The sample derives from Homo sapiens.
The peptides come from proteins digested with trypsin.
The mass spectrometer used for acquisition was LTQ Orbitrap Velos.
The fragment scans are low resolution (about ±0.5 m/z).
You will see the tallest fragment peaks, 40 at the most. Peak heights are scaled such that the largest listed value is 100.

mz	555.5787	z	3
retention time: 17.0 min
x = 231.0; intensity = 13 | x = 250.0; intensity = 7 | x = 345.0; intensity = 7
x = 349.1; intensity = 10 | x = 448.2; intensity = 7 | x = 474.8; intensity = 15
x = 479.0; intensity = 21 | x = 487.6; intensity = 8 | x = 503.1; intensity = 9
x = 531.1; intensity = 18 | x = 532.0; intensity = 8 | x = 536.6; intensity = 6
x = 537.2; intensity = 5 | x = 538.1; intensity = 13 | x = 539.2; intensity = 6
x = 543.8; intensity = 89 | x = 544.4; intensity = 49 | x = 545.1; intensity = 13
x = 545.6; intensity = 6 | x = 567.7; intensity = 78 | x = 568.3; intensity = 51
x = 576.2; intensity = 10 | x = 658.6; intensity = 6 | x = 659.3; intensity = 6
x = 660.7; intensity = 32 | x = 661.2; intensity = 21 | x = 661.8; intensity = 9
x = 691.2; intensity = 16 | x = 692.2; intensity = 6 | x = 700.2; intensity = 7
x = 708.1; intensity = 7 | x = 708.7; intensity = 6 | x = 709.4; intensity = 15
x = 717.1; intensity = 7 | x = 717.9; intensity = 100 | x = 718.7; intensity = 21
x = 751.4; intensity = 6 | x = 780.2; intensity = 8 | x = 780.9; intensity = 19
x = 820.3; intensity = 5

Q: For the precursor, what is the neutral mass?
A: Result 1663.714 Da; calc: (m/z − 1.00728) × 3.

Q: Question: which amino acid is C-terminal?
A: K (lysine).

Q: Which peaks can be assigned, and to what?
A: 231.0 [b2] | 250.0 [y2] | 345.0 [b3] | 349.1 [y3] | 448.2 [y4] | 474.8 [y8^2] | 487.6 [b8^2] | 503.1 [a4] | 531.1 [b4] | 532.0 [b4 M+1] | 545.1 [b9^2] | 567.7 [y10^2] | 576.2 [y5] | 658.6 [b11^2] | 660.7 [y11^2] | 691.2 [y6] | 692.2 [y6 M+1] | 700.2 [b6-NH3] | 708.1 [b12^2] | 717.1 [b6] | 717.9 [y12^2] | 820.3 [y7]

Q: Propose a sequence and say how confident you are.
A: {"DDNWGEKEDQVVCK": "almost certain"}

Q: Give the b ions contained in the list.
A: b2, b3, b4, b6, b8, b9, b11 and b12.

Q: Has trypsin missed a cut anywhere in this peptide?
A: 1 in total, after K7.